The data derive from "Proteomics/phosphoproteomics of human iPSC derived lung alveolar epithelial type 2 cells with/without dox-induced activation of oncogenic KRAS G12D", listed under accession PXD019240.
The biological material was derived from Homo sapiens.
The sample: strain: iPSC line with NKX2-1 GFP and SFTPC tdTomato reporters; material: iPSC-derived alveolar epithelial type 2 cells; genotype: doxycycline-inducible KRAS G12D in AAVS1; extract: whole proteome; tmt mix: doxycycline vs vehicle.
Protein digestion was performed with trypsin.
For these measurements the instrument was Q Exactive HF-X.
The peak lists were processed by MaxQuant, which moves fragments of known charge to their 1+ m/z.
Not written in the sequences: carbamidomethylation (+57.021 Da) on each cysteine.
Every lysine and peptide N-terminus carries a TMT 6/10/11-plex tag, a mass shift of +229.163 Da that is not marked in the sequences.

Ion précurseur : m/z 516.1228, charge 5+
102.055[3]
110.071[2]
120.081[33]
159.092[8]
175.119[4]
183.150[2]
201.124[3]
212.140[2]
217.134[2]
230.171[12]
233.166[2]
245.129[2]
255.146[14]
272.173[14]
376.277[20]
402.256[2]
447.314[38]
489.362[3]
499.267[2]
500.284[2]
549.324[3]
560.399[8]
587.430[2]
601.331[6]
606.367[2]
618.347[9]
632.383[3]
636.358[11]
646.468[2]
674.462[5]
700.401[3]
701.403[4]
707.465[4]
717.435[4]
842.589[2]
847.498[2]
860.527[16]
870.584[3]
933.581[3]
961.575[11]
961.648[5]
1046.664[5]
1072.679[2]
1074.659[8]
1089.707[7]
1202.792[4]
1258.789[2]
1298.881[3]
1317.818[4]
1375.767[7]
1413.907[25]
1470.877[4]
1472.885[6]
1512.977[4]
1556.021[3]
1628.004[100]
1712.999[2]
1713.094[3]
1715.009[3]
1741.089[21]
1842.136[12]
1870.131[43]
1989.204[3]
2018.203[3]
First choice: KSPVAKDVDLEFLAK [very strong, 99%]
Calculated mass: 2575.5761 Da
Bonds covered: 12 of 14
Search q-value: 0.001
Protein match: Transitional endoplasmic reticulum ATPase (VCP, P55072)
Protein positions: 663-677
Order not fixed by the main ion series: P3-V4, A5-K6
Assignments:
102.055 → imm E
120.081 → imm F
230.171 → intact tag
376.277 → y1
447.314 → y2
560.399 → y3
587.430 → b1
646.468 → a2
674.462 → b2
707.465 → y4
842.589 → a4
870.584 → b4
1298.881 → b6
1413.907 → b7
1512.977 → b8
1628.004 → b9
1713.094 → a10
1741.089 → b10
1842.136 → a11
1870.131 → b11